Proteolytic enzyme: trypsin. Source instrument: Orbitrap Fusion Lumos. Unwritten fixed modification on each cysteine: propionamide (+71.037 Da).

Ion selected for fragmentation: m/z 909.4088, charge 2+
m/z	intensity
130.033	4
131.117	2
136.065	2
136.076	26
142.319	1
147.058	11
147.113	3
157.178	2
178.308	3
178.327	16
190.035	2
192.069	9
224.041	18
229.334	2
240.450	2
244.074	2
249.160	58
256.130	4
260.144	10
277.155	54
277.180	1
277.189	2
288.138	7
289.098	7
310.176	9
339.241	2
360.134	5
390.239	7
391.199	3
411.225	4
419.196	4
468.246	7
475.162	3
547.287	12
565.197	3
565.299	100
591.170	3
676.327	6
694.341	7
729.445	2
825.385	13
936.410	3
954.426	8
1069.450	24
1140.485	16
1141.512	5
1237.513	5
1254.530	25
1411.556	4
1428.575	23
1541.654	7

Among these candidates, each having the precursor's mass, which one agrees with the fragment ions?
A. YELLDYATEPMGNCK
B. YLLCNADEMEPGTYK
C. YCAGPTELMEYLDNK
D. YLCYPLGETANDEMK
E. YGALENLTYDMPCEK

Option B. Per candidate, the matched b and y ions number 1 for A, 15 for B, 1 for C, 3 for D and 1 for E.

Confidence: confident
Interpreted peaks: 147.113 y1 | 310.176 y2 | 411.225 y3 | 468.246 y4 | 565.299 y5 | 694.341 y6 | 825.385 y7 | 954.426 y8 | 1069.450 y9 | 1140.485 y10 | 1254.530 y11 | 1428.575 y12 | 1541.654 y13 | 277.155 b2 | 390.239 b3 | 547.287 y5-H2O | 676.327 y6-H2O | 936.410 y8-H2O | 1237.513 y11-NH3 | 1411.556 y12-NH3 | 249.160 a2 | 256.130 PGT internal | 260.144 LC-CO internal | 288.138 LC internal | 289.098 CN internal | 360.134 CNA internal | 475.162 CNAD internal | 136.076 Y immonium